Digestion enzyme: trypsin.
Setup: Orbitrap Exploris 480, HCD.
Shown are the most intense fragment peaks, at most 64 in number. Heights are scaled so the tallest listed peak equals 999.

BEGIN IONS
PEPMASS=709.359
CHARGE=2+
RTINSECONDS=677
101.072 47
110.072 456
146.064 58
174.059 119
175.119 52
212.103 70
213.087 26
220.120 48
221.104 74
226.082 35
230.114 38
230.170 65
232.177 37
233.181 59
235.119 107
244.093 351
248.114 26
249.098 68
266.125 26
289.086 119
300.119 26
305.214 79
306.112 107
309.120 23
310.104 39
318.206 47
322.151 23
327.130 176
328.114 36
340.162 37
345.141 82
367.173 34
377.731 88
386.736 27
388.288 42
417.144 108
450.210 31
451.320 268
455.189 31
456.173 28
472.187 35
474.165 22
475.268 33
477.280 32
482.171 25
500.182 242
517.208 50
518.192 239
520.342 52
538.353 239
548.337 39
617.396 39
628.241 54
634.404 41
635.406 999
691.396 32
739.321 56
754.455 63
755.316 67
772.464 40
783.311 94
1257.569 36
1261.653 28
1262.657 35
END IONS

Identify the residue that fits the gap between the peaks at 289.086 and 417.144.
The match is glutamine (Q): gap 128.058, residue mass 128.059.

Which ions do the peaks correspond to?
ion	m/z
y1	451.320
y2	538.353
y3	635.406
y4	772.464
y4++	386.736
b1	174.059
b2	289.086
b3	417.144
b4	518.192
b6	783.311
y2-H2O	520.342
y3-H2O	617.396
y4-H2O	754.455
y4-H2O++	377.731
b4-H2O	500.182
b5-H2O	628.241
a1	146.064
a6	755.316
int QT-H2O	212.103
int QT	230.114
int HP	235.119
int DQ	244.093
int QH	266.125
int HPS	322.151
int DQT-H2O	327.130
int DQT	345.141
int TQH	367.173
int QHPS	450.210
Imm-Q	101.072
Imm-H	110.072
cleaved tag	305.214

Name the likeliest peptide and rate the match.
{"[+42.0106]-MDQTQHPSK[+304.2071]": 0.99}